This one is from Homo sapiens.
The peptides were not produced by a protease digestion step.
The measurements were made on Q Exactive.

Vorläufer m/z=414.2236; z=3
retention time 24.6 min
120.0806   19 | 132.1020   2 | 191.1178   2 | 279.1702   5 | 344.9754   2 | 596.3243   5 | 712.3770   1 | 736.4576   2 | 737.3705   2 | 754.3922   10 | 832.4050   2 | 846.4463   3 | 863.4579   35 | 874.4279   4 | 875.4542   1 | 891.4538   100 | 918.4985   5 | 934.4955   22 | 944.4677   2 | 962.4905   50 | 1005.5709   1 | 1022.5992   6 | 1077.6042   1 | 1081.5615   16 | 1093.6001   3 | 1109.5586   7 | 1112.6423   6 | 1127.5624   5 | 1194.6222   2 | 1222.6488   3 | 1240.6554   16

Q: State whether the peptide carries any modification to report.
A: No modifications to list.

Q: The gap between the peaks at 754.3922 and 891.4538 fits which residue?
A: The gap comes to 137.0616. The residue that fits is histidine (H), residue mass 137.0589.

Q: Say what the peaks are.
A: [(132.1020, "y1"), (279.1702, "y2"), (596.3243, "b5"), (754.3922, "b7"), (891.4538, "b8"), (962.4905, "b9"), (1109.5586, "b10"), (737.3705, "b7-NH3"), (874.4279, "b8-NH3"), (863.4579, "a8"), (934.4955, "a9"), (1081.5615, "a10"), (1240.6554, "precursor"), (120.0806, "imm(F)")]

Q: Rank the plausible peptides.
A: RPRADTGHAFL
Est. probability: 99%
Lower-ranked matches: none